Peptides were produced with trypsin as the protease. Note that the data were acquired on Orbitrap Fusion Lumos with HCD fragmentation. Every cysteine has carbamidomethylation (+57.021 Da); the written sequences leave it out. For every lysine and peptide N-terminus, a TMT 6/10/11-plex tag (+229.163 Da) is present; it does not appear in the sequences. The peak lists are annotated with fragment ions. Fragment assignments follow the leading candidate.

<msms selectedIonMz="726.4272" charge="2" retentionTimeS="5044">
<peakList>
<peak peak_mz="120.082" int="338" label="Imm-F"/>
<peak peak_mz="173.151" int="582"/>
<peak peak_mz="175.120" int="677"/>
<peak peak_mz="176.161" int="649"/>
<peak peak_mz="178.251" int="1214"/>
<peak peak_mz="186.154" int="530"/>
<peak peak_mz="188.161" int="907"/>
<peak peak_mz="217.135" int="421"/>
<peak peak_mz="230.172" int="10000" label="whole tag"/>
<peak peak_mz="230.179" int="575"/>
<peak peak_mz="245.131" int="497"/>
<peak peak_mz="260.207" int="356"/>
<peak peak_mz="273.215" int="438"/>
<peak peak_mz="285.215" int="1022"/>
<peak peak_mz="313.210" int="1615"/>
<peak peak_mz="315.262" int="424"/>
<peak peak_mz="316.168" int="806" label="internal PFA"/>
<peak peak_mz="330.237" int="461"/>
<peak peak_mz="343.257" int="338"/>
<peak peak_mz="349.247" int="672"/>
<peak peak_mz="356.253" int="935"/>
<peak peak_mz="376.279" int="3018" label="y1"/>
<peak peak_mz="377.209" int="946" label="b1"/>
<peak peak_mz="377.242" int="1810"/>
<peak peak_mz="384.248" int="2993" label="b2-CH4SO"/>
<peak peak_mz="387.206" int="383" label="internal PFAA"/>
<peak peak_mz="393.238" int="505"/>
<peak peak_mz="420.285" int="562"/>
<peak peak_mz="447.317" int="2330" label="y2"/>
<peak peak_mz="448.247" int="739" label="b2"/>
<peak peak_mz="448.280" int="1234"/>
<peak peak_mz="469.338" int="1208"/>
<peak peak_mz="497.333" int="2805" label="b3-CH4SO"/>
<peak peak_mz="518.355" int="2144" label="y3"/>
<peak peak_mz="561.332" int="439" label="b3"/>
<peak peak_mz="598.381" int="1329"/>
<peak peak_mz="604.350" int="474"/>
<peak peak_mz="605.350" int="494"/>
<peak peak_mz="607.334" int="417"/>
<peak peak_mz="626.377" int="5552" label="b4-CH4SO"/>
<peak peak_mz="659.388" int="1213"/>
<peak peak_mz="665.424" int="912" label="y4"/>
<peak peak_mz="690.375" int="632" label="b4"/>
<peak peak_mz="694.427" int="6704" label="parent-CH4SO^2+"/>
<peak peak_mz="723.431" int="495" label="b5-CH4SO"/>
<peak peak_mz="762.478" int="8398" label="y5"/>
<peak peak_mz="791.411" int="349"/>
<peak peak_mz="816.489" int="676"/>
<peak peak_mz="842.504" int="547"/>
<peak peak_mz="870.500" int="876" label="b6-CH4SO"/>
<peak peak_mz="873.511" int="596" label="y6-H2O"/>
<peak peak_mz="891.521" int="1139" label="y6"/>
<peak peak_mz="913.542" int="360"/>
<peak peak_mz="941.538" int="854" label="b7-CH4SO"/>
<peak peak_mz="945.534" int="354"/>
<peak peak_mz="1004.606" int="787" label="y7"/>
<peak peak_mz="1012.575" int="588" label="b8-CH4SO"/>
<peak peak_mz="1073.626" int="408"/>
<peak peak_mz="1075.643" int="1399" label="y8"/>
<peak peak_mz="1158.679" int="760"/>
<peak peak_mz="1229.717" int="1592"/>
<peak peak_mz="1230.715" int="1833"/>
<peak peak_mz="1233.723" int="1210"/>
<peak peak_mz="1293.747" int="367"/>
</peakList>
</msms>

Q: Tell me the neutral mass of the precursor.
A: Computed: 1450.840 Da. Method: (m/z − 1.00728) × 2.

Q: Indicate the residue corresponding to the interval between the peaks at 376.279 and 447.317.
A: The gap comes to 71.038. The residue that fits is alanine (A), residue mass 71.037.

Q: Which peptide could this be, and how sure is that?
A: M(ox)ALEPFAAK 0.99

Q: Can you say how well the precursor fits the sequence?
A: +9.6 ppm, based on a calculated m/z of 726.4203.

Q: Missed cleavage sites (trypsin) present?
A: Zero missed sites.

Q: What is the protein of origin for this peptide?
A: Transcriptional regulator, GntR family (Dhaf_0297, B8G0U5), residues 87 to 95.